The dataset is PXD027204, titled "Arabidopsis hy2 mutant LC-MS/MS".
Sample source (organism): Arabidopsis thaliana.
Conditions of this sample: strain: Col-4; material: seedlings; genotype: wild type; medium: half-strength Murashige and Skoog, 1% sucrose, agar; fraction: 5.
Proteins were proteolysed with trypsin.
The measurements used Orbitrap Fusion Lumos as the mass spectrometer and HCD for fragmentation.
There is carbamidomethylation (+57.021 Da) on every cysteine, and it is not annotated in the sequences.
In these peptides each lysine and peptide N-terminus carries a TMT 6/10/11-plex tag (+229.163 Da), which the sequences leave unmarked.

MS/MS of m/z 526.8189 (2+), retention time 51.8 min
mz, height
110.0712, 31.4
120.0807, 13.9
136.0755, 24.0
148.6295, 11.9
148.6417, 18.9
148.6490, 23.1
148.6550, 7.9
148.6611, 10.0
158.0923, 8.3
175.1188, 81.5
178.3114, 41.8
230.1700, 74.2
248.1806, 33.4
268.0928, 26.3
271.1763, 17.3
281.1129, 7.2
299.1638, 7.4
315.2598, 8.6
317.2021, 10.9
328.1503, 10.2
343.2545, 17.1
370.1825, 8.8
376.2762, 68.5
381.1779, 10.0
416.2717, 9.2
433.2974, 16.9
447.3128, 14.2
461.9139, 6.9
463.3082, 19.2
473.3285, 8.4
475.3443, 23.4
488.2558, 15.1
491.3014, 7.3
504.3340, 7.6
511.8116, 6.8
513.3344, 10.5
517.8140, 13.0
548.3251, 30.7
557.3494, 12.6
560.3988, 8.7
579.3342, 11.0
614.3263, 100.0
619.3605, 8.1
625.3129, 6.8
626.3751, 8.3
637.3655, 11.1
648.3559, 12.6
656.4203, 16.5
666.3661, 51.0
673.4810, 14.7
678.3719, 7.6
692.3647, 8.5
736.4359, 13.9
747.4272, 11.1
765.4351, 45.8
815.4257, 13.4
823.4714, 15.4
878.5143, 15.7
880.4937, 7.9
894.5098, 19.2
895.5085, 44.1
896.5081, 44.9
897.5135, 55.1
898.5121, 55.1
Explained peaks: y1+ +R (175.12), y5+ (637.37), y6+ +V (736.44), b1+ +S (317.20), b2+ +V (416.27), b3+ +Y (579.33), b4+ +S (666.37), b5+ +V (765.44), b6+ +L (878.51), y1-NH3+ (158.09), y2-NH3+ (271.18), y5-H2O+ (619.36), b4-H2O+ (648.36), b5-H2O+ (747.43), parent-H2O++ (517.81), Y immonium (136.08), intact tag (230.17)
Putative peptide: SVYSVLR
Reliability: high
Formula: C45[13C]4H82N11[15N]O13 | Error: +0.3 ppm | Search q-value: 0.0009 | Observed mass: 1051.623 Da | Order not shown by the fragments: none